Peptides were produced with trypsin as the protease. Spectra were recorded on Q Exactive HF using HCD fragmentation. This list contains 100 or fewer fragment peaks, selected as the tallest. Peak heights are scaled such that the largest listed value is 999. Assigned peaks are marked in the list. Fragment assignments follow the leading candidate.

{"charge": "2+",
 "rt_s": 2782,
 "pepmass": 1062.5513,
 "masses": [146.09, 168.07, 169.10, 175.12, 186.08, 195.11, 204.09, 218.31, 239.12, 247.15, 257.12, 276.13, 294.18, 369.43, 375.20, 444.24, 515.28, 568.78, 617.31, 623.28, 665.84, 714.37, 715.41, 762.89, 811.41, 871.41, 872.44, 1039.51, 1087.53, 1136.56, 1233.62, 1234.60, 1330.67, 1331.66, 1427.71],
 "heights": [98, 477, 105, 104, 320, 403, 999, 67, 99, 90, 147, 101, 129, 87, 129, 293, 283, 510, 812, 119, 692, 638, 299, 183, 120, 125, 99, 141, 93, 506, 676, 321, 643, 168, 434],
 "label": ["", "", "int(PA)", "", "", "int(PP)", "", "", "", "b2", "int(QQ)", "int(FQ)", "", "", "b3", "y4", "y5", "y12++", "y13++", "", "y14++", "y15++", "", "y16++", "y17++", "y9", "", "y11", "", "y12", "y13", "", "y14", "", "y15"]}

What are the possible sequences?
VFQQPPPPPPPAPSGDAPAEK, probability 99%

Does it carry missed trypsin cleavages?
Missed sites: 0.

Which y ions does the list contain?
y4, y5, y9, y11, y12, y13, y14, y15, y16 and y17.

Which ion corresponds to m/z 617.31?
Ion: y13++. m/z: 617.31. Corresponds to the last 13 residues (PPPAPSGDAPAEK), charge 2+.

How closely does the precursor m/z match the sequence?
The mass error is +9.1 ppm, as the calculated m/z is 1062.5417.